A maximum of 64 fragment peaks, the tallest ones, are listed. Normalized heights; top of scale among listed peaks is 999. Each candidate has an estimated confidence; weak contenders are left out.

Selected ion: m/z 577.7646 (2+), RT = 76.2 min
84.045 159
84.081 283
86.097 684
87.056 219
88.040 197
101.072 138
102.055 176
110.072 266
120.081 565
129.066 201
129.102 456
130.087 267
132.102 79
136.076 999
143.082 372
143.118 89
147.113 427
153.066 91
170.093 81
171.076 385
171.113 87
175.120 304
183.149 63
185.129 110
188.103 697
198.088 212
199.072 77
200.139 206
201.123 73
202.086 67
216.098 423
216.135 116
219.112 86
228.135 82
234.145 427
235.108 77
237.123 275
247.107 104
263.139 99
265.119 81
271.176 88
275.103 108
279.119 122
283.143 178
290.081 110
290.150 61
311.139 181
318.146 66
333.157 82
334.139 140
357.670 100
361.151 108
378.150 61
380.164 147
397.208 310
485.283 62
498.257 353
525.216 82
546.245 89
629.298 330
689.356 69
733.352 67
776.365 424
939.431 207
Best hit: NTYFMTYSK 0.99
Chemical formula: C53H75N11O16S; Calculated monoisotopic mass: 1153.5114 Da; Explained intensity: 60%; Cleavages seen: 7 of 8; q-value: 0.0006; Protein's organism: Caenorhabditis elegans
What each peak is: 136.08: immonium Y | 188.10: a2 | 120.08: immonium F | 129.10: y1-H2O | 147.11: y1 | 234.15: y2 | 776.37: y6 | 216.10: b2 | 498.26: y4 | 629.30: y5 | 397.21: y3 | 84.08: immonium K-NH3 | 237.12: internal TY-CO | 130.09: y1-NH3 | 87.06: a1 | 198.09: b2-H2O | 939.43: y7 | 311.14: internal YF | 283.14: internal YF-CO | 380.16: internal FMT | 279.12: internal FM | 216.14: y2-H2O | 361.15: b3-H2O | 247.11: internal TY-H2O | 265.12: internal TY | 199.07: b2-NH3

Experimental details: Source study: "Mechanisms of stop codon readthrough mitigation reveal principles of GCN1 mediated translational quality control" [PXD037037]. Organisms in this study: Caenorhabditis elegans and Homo sapiens. Enzyme used for proteolysis: trypsin. MS instrument: Q Exactive HF | fragmentation: HCD.